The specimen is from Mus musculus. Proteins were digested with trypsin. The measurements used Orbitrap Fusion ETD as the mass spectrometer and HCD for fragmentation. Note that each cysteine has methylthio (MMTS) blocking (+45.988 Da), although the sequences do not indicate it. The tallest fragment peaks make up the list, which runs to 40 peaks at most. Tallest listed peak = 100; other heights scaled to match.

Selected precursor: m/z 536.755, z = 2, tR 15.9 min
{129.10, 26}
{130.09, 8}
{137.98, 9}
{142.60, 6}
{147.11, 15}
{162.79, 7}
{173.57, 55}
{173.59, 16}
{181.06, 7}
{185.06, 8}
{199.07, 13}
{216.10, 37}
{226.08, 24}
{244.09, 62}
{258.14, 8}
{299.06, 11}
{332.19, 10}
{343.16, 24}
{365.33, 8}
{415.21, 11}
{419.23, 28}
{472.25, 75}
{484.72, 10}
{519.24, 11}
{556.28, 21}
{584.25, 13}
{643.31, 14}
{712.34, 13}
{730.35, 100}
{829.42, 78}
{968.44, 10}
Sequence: NEVSSHGGASK - 99%
Modified residues: none
Molecular formula: C42H69N15O18
Monoisotopic mass: 1071.4945 Da
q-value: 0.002
Taxon: Mus musculus
Residues whose order the peaks leave open: N1-E2, G7-S10
Fragment ions:
129.10,y1-H2O
130.09,y1-NH3
147.11,y1
216.10,a2
226.08,b2-H2O
244.09,b2
343.16,b3
415.21,y9++
419.23,y5
556.28,y6
643.31,y7
712.34,y8-H2O
730.35,y8
829.42,y9